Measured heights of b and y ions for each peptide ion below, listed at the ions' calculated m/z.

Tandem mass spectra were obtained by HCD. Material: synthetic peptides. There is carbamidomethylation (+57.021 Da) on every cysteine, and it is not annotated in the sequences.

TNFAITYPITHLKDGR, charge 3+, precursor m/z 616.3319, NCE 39
216.098 Th / 100 (b2)
1036.590 Th / 87 (y9)
232.140 Th / 83 (y2)
518.799 Th / 68 (y9^2)
826.453 Th / 47 (y7)
725.405 Th / 30 (y6)
363.166 Th / 28 (b3)
588.346 Th / 28 (y5)
475.262 Th / 25 (y4)
413.730 Th / 23 (y7^2)
175.119 Th / 22 (y1)
939.537 Th / 17 (y8)
600.330 Th / 14 (y10^2)
1199.653 Th / 10 (y10)
1300.701 Th / 10 (y11)
347.167 Th / 9 (y3)
363.206 Th / 9 (y6^2)
470.272 Th / 6 (y8^2)
434.203 Th / 4 (b4)
707.396 Th / 4 (y12^2)
808.428 Th / 3 (b14^2)
650.854 Th / 2 (y11^2)
742.915 Th / 2 (y13^2)

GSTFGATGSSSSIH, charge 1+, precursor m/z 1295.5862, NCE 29
674.310 Th / 100 (y7)
775.358 Th / 75 (y8)
156.077 Th / 72 (y1)
903.417 Th / 70 (y10)
530.257 Th / 46 (y5)
443.225 Th / 42 (y4)
356.193 Th / 37 (y3)
1050.485 Th / 31 (y11)
617.289 Th / 30 (y6)
846.395 Th / 28 (y9)
1151.533 Th / 20 (y12)

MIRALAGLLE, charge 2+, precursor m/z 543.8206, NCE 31
826.497 Th / 100 (b8)
261.145 Th / 40 (y2)
148.060 Th / 35 (y1)
713.413 Th / 30 (b7)
939.581 Th / 21 (b9)
656.391 Th / 6 (b6)
413.752 Th / 4 (b8^2)
585.354 Th / 4 (b5)
357.210 Th / 3 (b7^2)
842.509 Th / 3 (y8)
401.233 Th / 2 (b3)

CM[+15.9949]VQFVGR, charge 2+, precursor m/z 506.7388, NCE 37
705.404 Th / 100 (y6)
606.336 Th / 67 (y5)
478.277 Th / 56 (y4)
308.073 Th / 39 (b2)
232.140 Th / 29 (y2)
175.119 Th / 28 (y1)
331.209 Th / 17 (y3)
407.142 Th / 9 (b3)
852.440 Th / 3 (y7)
535.200 Th / 2 (b4)

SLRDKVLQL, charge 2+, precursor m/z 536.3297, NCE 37
699.415 Th / 100 (b6)
600.346 Th / 81 (b5)
812.499 Th / 65 (b7)
472.251 Th / 40 (b4)
406.753 Th / 26 (b7^2)
260.160 Th / 25 (y2)
350.211 Th / 24 (b6^2)
357.224 Th / 22 (b3)
132.102 Th / 14 (y1)
201.123 Th / 9 (b2)
940.557 Th / 7 (b8)
470.782 Th / 6 (b8^2)
300.677 Th / 4 (b5^2)
373.245 Th / 3 (y3)
871.536 Th / 2 (y7)